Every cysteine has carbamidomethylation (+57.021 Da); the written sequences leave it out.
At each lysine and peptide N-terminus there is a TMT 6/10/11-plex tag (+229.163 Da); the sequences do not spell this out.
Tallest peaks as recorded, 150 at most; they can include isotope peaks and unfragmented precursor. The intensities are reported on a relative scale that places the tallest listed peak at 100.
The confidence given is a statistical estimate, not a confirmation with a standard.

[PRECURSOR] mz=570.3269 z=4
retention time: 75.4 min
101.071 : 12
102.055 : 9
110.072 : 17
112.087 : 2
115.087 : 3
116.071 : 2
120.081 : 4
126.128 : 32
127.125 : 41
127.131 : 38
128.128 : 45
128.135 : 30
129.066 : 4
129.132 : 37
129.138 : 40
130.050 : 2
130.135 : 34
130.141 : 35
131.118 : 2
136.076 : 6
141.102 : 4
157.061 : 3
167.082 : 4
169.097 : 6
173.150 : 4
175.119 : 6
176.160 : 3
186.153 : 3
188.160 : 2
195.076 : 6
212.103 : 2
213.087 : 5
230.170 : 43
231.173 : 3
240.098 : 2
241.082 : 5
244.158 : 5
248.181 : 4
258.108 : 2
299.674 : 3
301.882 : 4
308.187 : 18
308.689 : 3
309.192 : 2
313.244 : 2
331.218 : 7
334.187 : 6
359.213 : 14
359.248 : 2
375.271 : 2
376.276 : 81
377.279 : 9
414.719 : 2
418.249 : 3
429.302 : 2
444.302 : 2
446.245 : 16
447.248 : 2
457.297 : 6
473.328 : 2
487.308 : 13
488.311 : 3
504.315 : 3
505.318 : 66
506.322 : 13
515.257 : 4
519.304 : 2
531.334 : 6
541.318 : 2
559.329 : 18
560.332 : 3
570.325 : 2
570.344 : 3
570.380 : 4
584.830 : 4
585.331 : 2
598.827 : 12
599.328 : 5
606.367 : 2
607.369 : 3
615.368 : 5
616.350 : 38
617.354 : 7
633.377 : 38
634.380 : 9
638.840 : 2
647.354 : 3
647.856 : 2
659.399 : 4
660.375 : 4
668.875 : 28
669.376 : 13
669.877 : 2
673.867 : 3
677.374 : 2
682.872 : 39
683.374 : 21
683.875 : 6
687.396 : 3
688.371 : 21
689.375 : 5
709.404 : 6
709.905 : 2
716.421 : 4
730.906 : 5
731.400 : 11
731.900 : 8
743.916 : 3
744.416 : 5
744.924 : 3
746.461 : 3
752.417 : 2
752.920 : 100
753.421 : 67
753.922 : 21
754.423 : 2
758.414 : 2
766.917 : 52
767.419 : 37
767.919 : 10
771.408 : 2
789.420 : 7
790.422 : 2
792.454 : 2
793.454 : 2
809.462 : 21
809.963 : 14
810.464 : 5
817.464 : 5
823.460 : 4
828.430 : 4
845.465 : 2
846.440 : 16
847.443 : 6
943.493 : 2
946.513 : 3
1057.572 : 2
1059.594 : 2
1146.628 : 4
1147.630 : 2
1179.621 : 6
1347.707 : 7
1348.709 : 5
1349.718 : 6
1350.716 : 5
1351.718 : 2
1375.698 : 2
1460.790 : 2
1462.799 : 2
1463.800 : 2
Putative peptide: ESLETGPPRPAPAIQEK
Estimated confidence: high
PTMs: only the fixed ones; Chemical formula: C95[13C]8H170N24[15N]2O31; Intensity explained: 70%; Cleavages seen: 15 of 16; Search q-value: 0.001; Species: Mus musculus; Neutral mass: 2277.278 Da
Peaks accounted for: 101.071 immonium Q | 102.055 immonium E | 112.087 immonium R-NH3 | 126.128 reporter ion | 127.125 reporter ion | 127.131 reporter ion | 128.128 reporter ion | 128.135 reporter ion | 129.132 reporter ion | 129.138 reporter ion | 130.135 reporter ion | 130.141 reporter ion | 141.102 PA-CO internal | 169.097 PA internal | 230.170 cleaved tag | 231.173 cleaved tag isotope | 240.098 QE-H2O internal | 244.158 y2-H2O++ | 258.108 QE internal | 308.187 y3-H2O++ | 308.689 y3-H2O++ isotope | 309.192 y3-H2O++ 2nd isotope | 331.218 a1+ | 359.213 b1+ | 359.248 y1-NH3+ | 376.276 y1+ | 377.279 y1+ isotope | 418.249 a2+ | 446.245 b2+ | 447.248 b2+ isotope | 487.308 y2-H2O+ | 488.311 y2-H2O+ isotope | 505.318 y2+ | 506.322 y2+ isotope | 519.304 PPRPA internal | 531.334 a3+ | 541.318 b3-H2O+ | 559.329 b3+ | 560.332 b3+ isotope | 570.325 precursor++++ | 598.827 b9++ | 599.328 b9++ isotope | 615.368 y3-H2O+ | 616.350 y3-NH3+ | 617.354 y3-NH3+ isotope | 633.377 y3+ | 634.380 y3+ isotope | 638.840 b10-NH3++ | 647.354 b10++ | 647.856 b10++ isotope | 659.399 y10-H2O++ | 660.375 a4+ | 673.867 b11-H2O++ | 682.872 b11++ | 683.374 b11++ isotope | 683.875 b11++ 2nd isotope | 688.371 b4+ | 689.375 b4+ isotope | 731.400 b12++ | 731.900 b12++ isotope | 746.461 y4+ | 766.917 b13++ | 767.419 b13++ isotope | 767.919 b13++ 2nd isotope | 771.408 b5-H2O+ | 789.420 b5+ | 790.422 b5+ isotope | 823.460 b14++ | 828.430 b6-H2O+ | 846.440 b6+ | 847.443 b6+ isotope | 943.493 b7+ | 1179.621 b9-NH3+ | 1347.707 b11-NH3+ | 1348.709 b11-NH3+ isotope | 1349.718 b11-NH3+ 2nd isotope | 1350.716 b11-NH3+ 3rd isotope

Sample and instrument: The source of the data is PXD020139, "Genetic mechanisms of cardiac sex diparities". Species of origin: Mus musculus. Experimental condition: material: heart; mixed conditions: sexes and strains or genotypes in one TMT set; fraction: 3. Protease for the digest: trypsin. The measurements used Q Exactive HF as the mass spectrometer and HCD for fragmentation.